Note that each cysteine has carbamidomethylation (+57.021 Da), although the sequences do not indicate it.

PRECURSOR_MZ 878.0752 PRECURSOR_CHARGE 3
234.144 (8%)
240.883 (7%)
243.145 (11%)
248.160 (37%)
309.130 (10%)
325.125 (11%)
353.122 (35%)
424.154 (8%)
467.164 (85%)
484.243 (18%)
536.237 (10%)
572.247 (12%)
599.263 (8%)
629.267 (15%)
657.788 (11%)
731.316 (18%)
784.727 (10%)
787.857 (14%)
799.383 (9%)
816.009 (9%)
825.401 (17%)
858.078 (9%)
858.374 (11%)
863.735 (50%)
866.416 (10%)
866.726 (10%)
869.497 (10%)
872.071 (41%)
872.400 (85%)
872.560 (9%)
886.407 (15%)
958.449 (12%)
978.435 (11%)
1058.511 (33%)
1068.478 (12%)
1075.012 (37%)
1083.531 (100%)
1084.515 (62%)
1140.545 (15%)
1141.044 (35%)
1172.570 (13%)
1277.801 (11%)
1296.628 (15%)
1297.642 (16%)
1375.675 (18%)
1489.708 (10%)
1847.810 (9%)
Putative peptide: (carb)-DGHNPTGNGLHNGFLTASSLDSYSK (0.99)
PTMs: carbamylation on the N-terminus
Elemental formula: C111H166N34O41
Calculated mass: 2631.1950 Da
Cleavages seen: 12 of 24
Taxon: Homo sapiens
Stretches of unproven order: D1-H3, P5-H11, T16-A17, S19-L20, S22-Y23, S24-K25
Annotation:
234.144,y2
484.243,y4
599.263,y5
799.383,y7
886.407,y8
1058.511,y10
1375.675,y13
1489.708,y14
1083.531,y21^2
1140.545,y22^2
353.122,b3
467.164,b4
572.247,b11^2
629.267,b12^2
657.788,b13^2
731.316,b14^2
787.857,b15^2
1075.012,y21-17^2
325.125,a3
872.071,prec-18^3
872.400,prec-17^3
309.130,int(GHN)
1141.044,y22^2 isotope

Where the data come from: Source organism: Homo sapiens. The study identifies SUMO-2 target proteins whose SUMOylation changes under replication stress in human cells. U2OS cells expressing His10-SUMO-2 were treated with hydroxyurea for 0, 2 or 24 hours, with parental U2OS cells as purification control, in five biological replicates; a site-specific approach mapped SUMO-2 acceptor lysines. Recorded for this sample: strain: U2OS; treatment: hydroxyurea; time: 24 h; extract: His10-SUMO-2 conjugate purification (denaturing). Proteolysis was carried out with trypsin. Fragmentation | HCD.